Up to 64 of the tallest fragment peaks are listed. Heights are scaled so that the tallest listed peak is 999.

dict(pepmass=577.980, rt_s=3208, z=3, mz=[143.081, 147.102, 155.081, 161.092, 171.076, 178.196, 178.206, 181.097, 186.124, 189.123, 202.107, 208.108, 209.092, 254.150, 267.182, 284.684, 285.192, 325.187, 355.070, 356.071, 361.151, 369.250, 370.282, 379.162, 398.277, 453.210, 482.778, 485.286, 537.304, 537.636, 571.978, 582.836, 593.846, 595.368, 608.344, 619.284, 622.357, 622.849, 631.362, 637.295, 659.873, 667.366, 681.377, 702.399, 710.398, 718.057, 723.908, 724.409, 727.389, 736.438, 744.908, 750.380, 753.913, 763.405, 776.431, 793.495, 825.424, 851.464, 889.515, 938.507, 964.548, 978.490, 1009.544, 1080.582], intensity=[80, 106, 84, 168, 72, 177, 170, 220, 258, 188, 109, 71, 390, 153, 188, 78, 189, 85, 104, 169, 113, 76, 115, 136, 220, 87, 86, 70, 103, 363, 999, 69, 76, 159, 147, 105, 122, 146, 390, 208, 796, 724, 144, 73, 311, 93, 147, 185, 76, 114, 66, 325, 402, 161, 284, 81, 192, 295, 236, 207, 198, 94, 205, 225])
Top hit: QPSTGPSLLDKAKGYLG
ID confidence: near certain
Calculated mass: 1730.9203 Da
Share of listed intensity explained: 47%
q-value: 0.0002
Protein match: Uncharacterized protein (LOC112287689, A0A7I4A3M9)
Species: Physcomitrium patens
Measured neutral mass: 1730.918 Da
Peak assignments: 189.12 = y2+, 537.30 = y5+, 608.34 = y6+, 736.44 = y7+, 851.46 = y8+, 964.55 = y9+, 482.78 = y9++, 582.84 = y11++, 631.36 = y12++, 659.87 = y13++, 710.40 = y14++, 753.91 = y15++, 622.36 = y12-H2O++, 622.85 = y12-NH3++, 744.91 = y15-H2O++, 208.11 = b2-H2O+, 209.09 = b2-NH3+, 453.21 = b5-H2O+, 637.30 = b7-H2O+, 750.38 = b8-H2O+, 978.49 = b10-H2O+, 763.41 = b15-H2O++, 571.98 = p-H2O+++, 155.08 = internal-GP
Likely also present: GKVLPGVAALDDVRIHA (3+), giving 186.12 = b2+, 285.19 = b3+, 398.28 = b4+, 595.37 = y5+, 793.50 = b9+, 825.42 = y7+, 938.51 = y8+, 1009.54 = y9+, 1080.58 = y10+

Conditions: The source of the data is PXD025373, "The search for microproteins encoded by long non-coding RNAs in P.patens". Source organism: Physcomitrium patens. Sample details: material: gametophore; extract: endogenous peptides. Undigested sample; no protease applied. The fragmentation method was HCD, and the measurements were made on Q Exactive HF.